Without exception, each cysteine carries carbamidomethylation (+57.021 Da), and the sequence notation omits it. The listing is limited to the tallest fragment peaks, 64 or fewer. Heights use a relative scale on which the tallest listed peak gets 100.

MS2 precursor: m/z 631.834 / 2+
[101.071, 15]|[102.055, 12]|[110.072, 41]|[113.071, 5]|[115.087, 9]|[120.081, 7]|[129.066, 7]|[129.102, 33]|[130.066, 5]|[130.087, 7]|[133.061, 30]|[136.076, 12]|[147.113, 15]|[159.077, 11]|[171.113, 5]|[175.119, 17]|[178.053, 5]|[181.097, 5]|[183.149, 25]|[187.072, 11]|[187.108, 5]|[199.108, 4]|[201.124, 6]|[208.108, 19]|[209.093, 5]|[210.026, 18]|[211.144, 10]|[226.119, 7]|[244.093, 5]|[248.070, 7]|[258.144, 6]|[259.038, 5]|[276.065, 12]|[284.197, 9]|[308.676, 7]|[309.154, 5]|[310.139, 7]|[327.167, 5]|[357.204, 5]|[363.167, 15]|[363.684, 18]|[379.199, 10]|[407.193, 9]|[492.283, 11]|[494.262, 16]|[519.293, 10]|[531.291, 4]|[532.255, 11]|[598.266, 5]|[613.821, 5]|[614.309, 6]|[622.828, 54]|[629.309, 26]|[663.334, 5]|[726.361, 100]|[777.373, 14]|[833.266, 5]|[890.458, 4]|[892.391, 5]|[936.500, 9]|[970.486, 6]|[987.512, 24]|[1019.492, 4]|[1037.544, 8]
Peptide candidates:
1. QPTPLPPPCQK (99%)
Theoretical neutral mass: 1261.6489 Da
Backbone bonds with an ion: 6 of 10
Organism: Homo sapiens
Precursor neutral mass: 1261.653 Da
Order taken from the database: Q1-P2, P4-L5, P8-Q10
Peak assignments:
[101.071, 15] a1|[102.055, 12] unassigned|[110.072, 41] unassigned|[113.071, 5] unassigned|[115.087, 9] unassigned|[120.081, 7] unassigned|[129.066, 7] unassigned|[129.102, 33] y1-H2O|[130.066, 5] unassigned|[130.087, 7] y1-NH3|[133.061, 30] unassigned|[136.076, 12] unassigned|[147.113, 15] y1|[159.077, 11] unassigned|[171.113, 5] int. PT-CO|[175.119, 17] unassigned|[178.053, 5] unassigned|[181.097, 5] int. PT-H2O|[183.149, 25] int. PL-CO|[187.072, 11] unassigned|[187.108, 5] unassigned|[199.108, 4] int. PT|[201.124, 6] unassigned|[208.108, 19] b2-H2O|[209.093, 5] b2-NH3|[210.026, 18] unassigned|[211.144, 10] int. PL|[226.119, 7] b2|[244.093, 5] unassigned|[248.070, 7] unassigned|[258.144, 6] y2-NH3|[259.038, 5] unassigned|[276.065, 12] unassigned|[284.197, 9] unassigned|[308.676, 7] unassigned|[309.154, 5] b3-H2O|[310.139, 7] b3-NH3|[327.167, 5] b3|[357.204, 5] unassigned|[363.167, 15] unassigned|[363.684, 18] y6²⁺|[379.199, 10] unassigned|[407.193, 9] b4-NH3|[492.283, 11] unassigned|[494.262, 16] unassigned|[519.293, 10] b5-H2O|[531.291, 4] unassigned|[532.255, 11] y4|[598.266, 5] unassigned|[613.821, 5] unassigned|[614.309, 6] unassigned|[622.828, 54] p-H2O²⁺|[629.309, 26] y5|[663.334, 5] unassigned|[726.361, 100] y6|[777.373, 14] unassigned|[833.266, 5] unassigned|[890.458, 4] unassigned|[892.391, 5] unassigned|[936.500, 9] y8|[970.486, 6] b9-H2O|[987.512, 24] unassigned|[1019.492, 4] unassigned|[1037.544, 8] y9

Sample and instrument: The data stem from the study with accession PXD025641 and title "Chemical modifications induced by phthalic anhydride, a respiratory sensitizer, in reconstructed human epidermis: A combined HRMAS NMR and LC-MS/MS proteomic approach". Biological source: Homo sapiens. Experimental condition: material: reconstructed human epidermis. Digested with trypsin. Source instrument: Q Exactive HF.